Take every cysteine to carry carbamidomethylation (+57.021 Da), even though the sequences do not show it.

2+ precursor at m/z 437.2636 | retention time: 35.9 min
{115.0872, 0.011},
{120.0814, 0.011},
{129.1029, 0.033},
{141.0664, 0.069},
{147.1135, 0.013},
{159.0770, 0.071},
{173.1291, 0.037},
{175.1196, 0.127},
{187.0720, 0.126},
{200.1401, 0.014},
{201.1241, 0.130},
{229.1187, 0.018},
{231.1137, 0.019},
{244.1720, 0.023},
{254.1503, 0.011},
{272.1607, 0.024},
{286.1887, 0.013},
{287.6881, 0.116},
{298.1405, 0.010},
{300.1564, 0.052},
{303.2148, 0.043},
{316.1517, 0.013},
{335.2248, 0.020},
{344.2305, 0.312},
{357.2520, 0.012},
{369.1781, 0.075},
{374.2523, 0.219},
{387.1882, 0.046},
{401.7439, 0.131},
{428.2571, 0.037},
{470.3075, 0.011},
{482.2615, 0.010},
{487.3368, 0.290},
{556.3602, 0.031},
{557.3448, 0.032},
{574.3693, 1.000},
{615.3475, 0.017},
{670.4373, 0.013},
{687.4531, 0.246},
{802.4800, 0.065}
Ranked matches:
#1 ADISLAKR: 0.50
#2 ADLSLAKR: 0.50
Interpreted peaks for the leading candidate: {"y1": 175.1196, "y2": 303.2148, "y3": 374.2523, "y4": 487.3368, "y4^2": 244.1720, "y5": 574.3693, "y5^2": 287.6881, "y6": 687.4531, "y6^2": 344.2305, "y7": 802.4800, "y7^2": 401.7439, "b2": 187.0720, "b3": 300.1564, "b4": 387.1882, "y2-NH3": 286.1887, "y4-NH3": 470.3075, "y5-H2O": 556.3602, "y5-NH3": 557.3448, "y6-H2O^2": 335.2248, "b4-H2O": 369.1781, "b5-H2O": 482.2615, "a2": 159.0770, "a3": 272.1607, "precursor-H2O^2": 428.2571, "int. IS-CO": 173.1291, "int. AK": 200.1401, "int. IS": 201.1241, "int. DI": 229.1187, "int. DIS-H2O": 298.1405, "int. DIS": 316.1517}

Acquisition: The biological material was derived from Homo sapiens. Ions fragmented via HCD.